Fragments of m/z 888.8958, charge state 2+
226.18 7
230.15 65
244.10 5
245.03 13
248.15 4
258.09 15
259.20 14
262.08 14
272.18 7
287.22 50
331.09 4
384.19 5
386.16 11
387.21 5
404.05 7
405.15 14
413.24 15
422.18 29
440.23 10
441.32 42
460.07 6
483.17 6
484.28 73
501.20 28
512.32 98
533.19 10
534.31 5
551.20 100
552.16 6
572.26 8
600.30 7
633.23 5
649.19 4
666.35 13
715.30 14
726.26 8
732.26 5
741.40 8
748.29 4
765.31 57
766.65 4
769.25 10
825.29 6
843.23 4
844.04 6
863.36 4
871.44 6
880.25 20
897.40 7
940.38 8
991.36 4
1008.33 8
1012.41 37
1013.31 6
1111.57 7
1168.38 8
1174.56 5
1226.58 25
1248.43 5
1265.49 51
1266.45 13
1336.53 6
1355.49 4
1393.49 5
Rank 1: [TMT6plex]-GPGAPC[Carbamidomethyl]QDVDEC[Carbamidomethyl]SR, 0.99
Modifications: a TMT 6/10/11-plex tag on the N-terminus, carbamidomethylation on C6 and carbamidomethylation on C12; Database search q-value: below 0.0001; Protein match: Latent-transforming growth factor beta-binding protein 4 (Ltbp4, Q8K4G1); Location: 788-801; Observed mass: 1775.777 Da; Order not fixed by the main ion series: S13-R14
Peak assignments:
mz,ion
244.10,y(2)-H2O
245.03,y(2)-NH3
262.08,y(2)
287.22,b(1)
384.19,b(2)
405.15,y(3)-NH3
413.24,a(3)
422.18,y(3)
441.32,b(3)
484.28,a(4)
512.32,b(4)
533.19,y(4)-H2O
534.31,y(4)-H2O 13C
551.20,y(4)
552.16,y(4) 13C
633.23,y(10)²⁺
649.19,y(5)-NH3
666.35,y(5)
741.40,a(6)
748.29,y(6)-NH3
765.31,y(6)
769.25,b(6)
863.36,y(7)-NH3
897.40,b(7)
991.36,y(8)-NH3
1008.33,y(8)
1012.41,b(8)
1013.31,b(8) 13C
1111.57,b(9)
1168.38,y(9)
1226.58,b(10)
1248.43,y(10)-NH3
1265.49,y(10)
1266.45,y(10) 13C
1336.53,y(11)
1355.49,b(11)
1393.49,y(12)

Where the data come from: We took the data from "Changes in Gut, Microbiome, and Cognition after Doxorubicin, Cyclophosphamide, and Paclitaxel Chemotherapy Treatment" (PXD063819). The sample originates from Mus musculus. Digestion of the proteins employed trypsin. Measurements were performed with Orbitrap Eclipse as the instrument. Expect fragment mass errors of up to 0.5 m/z.